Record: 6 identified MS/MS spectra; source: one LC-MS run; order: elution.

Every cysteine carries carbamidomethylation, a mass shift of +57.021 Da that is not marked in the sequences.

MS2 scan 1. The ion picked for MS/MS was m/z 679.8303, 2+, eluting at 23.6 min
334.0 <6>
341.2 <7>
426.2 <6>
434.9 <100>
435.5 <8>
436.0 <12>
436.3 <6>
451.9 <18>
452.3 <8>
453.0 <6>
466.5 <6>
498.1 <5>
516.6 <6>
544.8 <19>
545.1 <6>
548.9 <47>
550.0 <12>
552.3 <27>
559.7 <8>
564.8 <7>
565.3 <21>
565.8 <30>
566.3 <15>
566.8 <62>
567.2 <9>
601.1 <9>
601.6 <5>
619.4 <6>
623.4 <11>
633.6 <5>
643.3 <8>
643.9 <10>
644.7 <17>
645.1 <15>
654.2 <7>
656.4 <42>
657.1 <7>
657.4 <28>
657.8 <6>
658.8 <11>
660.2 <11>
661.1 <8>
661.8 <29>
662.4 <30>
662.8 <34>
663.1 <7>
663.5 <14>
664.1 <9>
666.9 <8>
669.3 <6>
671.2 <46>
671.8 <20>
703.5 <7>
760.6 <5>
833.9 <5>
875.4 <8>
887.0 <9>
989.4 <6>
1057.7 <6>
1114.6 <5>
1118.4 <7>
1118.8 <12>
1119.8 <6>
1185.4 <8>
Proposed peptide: LQQDSMPQQQR, 90%
Matched peaks: {"623.4": "y10^2+", "656.4": "y5", "671.2": "p-H2O^2+", "989.4": "y8"}

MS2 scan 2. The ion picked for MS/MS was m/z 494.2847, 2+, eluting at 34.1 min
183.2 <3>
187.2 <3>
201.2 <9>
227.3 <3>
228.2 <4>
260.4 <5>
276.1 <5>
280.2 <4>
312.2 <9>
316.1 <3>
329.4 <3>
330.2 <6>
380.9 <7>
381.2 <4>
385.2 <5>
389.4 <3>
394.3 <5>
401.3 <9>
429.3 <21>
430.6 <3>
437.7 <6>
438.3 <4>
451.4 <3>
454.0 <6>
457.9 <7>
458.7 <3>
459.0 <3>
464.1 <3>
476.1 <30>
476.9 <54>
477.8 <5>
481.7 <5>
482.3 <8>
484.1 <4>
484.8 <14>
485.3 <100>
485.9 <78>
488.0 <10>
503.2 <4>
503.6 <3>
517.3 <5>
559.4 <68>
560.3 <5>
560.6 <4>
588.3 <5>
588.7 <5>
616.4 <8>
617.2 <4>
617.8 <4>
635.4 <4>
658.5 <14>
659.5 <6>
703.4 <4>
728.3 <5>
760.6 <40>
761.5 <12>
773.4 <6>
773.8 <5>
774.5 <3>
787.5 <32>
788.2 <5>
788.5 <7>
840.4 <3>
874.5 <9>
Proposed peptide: INGSLNLTR, 99%
Matched peaks: {"228.2": "b2", "276.1": "y2", "389.4": "y3", "616.4": "y5", "703.4": "y6", "760.6": "y7", "761.5": "y7 M+1", "874.5": "y8"}

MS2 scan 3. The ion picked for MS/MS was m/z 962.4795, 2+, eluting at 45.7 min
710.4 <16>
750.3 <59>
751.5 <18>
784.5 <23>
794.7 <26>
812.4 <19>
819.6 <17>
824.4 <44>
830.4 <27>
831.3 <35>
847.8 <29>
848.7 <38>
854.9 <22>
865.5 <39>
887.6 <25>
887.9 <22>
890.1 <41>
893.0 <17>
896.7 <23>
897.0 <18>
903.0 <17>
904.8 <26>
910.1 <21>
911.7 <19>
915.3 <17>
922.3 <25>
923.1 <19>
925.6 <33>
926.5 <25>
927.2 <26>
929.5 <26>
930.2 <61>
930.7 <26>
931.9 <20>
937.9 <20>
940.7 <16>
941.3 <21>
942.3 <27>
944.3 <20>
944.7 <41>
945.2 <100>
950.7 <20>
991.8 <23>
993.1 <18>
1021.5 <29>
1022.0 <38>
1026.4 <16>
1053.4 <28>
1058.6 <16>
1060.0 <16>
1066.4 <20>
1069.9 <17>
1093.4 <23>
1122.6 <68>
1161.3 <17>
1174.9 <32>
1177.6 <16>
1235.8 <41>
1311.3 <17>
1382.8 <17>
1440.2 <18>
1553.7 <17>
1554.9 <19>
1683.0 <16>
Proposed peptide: [Acetyl]-AKENGFIGSIDQGTTSTR, 90%
Matched peaks: {"750.3": "y7", "751.5": "y7 M+1", "784.5": "b7-H2O", "865.5": "y8", "929.5": "b9-NH3", "1122.6": "y11", "1174.9": "b11", "1235.8": "y12", "1382.8": "y13", "1553.7": "y15", "1554.9": "y15 M+1", "1683.0": "y16"}

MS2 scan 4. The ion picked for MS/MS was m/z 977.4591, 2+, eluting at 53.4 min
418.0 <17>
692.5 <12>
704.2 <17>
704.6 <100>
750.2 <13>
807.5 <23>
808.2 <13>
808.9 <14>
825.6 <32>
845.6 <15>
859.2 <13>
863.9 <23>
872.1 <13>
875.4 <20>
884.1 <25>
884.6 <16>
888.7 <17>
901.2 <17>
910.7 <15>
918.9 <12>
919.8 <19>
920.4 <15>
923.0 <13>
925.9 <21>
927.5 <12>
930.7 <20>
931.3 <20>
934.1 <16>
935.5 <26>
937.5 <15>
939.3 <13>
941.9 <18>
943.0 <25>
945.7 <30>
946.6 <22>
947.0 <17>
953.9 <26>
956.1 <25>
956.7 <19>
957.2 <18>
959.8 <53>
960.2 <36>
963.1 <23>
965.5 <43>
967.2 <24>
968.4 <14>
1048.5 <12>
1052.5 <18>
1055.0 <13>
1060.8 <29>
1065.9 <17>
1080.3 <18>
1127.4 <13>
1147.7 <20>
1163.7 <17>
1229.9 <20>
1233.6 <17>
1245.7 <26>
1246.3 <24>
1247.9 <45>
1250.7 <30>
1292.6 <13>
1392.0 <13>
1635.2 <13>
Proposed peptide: SPTNYEDSPQMPFIATR, 90%
Matched peaks: {"692.5": "b6", "704.6": "y6", "807.5": "b7", "934.1": "y16^2+", "945.7": "y8-H2O", "1060.8": "y9", "1147.7": "y10", "1233.6": "b11-NH3", "1250.7": "b11"}

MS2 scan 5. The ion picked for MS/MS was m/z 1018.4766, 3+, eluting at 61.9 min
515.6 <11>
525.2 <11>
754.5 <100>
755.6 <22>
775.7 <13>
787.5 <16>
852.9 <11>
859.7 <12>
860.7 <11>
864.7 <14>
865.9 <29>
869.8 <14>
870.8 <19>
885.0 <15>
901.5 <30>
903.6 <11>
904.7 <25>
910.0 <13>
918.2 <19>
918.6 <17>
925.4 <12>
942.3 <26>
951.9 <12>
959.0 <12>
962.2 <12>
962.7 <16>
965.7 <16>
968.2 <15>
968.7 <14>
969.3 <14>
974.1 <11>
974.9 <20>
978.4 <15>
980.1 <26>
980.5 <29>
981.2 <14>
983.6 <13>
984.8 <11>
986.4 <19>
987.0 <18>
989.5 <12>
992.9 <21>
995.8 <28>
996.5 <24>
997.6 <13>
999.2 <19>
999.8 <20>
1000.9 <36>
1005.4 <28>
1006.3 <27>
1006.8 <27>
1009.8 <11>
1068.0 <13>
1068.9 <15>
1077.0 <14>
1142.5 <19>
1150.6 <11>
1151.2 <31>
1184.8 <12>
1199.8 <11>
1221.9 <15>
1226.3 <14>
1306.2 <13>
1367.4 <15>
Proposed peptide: KDTDLLTYYGETSYSEASGAFPDVGNPR, 90%
Matched peaks: {"754.5": "y7", "755.6": "y7 M+1", "787.5": "b7", "901.5": "y8", "1077.0": "b20^2+", "1150.6": "b21^2+", "1184.8": "y22^2+", "1306.2": "b24^2+"}

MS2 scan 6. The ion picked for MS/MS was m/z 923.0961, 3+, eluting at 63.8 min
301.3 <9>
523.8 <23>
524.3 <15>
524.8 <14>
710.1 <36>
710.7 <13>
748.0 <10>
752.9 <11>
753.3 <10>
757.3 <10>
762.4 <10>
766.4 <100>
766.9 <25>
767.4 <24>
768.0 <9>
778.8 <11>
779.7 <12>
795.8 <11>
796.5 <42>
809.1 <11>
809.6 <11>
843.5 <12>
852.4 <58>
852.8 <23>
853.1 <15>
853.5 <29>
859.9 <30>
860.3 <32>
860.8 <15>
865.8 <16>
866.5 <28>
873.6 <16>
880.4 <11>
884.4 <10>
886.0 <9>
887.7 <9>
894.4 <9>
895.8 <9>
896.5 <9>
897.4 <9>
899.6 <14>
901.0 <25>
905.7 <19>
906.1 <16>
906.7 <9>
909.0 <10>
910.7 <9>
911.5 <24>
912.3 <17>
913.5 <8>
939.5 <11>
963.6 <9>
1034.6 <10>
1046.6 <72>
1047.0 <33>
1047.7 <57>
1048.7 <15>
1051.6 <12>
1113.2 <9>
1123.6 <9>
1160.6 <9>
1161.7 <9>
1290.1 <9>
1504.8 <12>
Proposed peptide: RAMSADPATFGKGGMENSGDVEDIPSK, 90%
Matched peaks: {"523.8": "y10^2+", "710.7": "y13^2+", "852.4": "b17-H2O^2+", "860.3": "y17^2+", "884.4": "b9-NH3 or y8-H2O", "1046.6": "y10", "1160.6": "y11", "1161.7": "y23^2+"}

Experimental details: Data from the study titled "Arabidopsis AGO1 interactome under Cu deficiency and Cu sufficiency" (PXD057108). Sample species: Arabidopsis thaliana. Recorded for this sample: strain: Col-0; material: seedlings; time: 12 days growth; extract: Strep-Tactin affinity purification of TST-AGO1 complexes. The sample was digested using trypsin. The peptide ions were fragmented by CID; the mass spectrometer was Orbitrap Fusion. MS2 resolution: low (0.5 m/z tolerance).